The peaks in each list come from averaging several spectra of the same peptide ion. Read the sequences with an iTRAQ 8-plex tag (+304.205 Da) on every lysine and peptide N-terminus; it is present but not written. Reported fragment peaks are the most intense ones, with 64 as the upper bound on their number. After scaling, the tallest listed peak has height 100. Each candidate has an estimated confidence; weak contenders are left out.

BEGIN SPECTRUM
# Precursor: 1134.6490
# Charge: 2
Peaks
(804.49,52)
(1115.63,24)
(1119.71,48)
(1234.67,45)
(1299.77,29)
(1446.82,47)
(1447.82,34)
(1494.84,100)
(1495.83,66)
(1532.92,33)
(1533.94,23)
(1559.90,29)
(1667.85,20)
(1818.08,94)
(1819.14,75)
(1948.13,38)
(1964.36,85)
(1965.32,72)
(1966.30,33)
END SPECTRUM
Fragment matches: 804.49 is b5, 1119.71 is b8, 1234.67 is b9, 1446.82 is b11, 1559.90 is b12, 1818.08 is b15, 1447.82 is b11 13C, 1819.14 is b15 13C
Possible peptides: {"VVVSDSLDDIVLNSGK": "90%"}
Elemental formula: C85[13C]14H170N24[15N]2O33
Calculated monoisotopic mass: 2267.2834 Da
Intensity explained: 45%
Species: Arabidopsis thaliana
Residues whose order the peaks leave open: V1-D5, S6-D8, I10-V11, N13-G15

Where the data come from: The sample under study is from Arabidopsis thaliana. Fragmentation used: CID. Fragments were measured at unit resolution, so match them within 0.5 m/z.